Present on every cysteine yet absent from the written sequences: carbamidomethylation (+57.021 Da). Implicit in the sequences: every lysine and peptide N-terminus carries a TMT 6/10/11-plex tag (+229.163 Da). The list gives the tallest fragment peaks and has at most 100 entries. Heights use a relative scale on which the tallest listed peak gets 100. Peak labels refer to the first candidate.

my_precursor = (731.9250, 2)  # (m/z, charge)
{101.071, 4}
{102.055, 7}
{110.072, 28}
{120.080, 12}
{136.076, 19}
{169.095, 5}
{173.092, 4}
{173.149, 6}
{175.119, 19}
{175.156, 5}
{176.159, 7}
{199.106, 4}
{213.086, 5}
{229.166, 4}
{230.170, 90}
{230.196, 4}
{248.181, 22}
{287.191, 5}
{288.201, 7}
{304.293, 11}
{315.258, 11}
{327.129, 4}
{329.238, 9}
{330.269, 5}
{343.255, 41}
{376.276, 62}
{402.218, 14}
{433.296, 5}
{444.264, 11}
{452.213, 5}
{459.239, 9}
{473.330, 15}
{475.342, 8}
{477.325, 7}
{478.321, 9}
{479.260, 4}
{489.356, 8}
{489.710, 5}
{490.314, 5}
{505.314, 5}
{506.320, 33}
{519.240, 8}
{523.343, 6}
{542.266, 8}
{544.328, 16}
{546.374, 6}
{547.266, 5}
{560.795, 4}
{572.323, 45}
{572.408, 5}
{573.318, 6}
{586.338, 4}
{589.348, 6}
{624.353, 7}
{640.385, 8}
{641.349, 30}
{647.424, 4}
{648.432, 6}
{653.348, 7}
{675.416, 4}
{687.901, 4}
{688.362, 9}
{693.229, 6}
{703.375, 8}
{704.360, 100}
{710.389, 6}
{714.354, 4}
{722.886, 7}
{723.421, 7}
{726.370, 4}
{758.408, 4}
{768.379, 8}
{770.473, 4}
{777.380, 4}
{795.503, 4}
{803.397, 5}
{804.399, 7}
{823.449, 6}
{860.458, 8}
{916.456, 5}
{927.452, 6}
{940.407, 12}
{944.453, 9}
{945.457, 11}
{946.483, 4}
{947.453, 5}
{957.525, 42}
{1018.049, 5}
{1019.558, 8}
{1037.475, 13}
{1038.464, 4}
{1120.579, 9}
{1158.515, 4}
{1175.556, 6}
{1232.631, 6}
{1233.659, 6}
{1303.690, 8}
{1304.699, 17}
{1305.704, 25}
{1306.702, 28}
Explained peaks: 376.276 = y1 +K; 477.325 = y2 +T; 640.385 = y3 +Y; 860.458 = y5 +GY; 957.525 = y6 +P; 479.260 = y6 2+; 1120.579 = y7 +Y; 560.795 = y7 2+; 343.255 = b1 +L; 506.320 = b2 +Y; 823.449 = b5 +PGY; 315.258 = a1; 478.321 = a2; 723.421 = prec-NH3 2+; 136.076 = imm Y; 230.170 = whole tag
First choice: LYPGYYTK (very strong)
Modifications: only the fixed ones
Calculated monoisotopic mass: 1461.8273 Da
Share of listed intensity explained: 31%
Bonds covered: 6 of 7
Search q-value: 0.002
Protein match: Procollagen-lysine,2-oxoglutarate 5-dioxygenase 1 (Plod1, Q63321)
Position in protein: 628-635
Organism: Rattus norvegicus
Residues the ladder does not order: G4-Y5

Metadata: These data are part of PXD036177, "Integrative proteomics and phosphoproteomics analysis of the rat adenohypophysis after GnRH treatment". Organism: Rattus norvegicus. Sample details: material: adenohypophysis; multiplexed conditions: negative control and GnRH (gonadorelin) treated. Cleavage enzyme: trypsin. Instrument and fragmentation method: Q Exactive HF, HCD.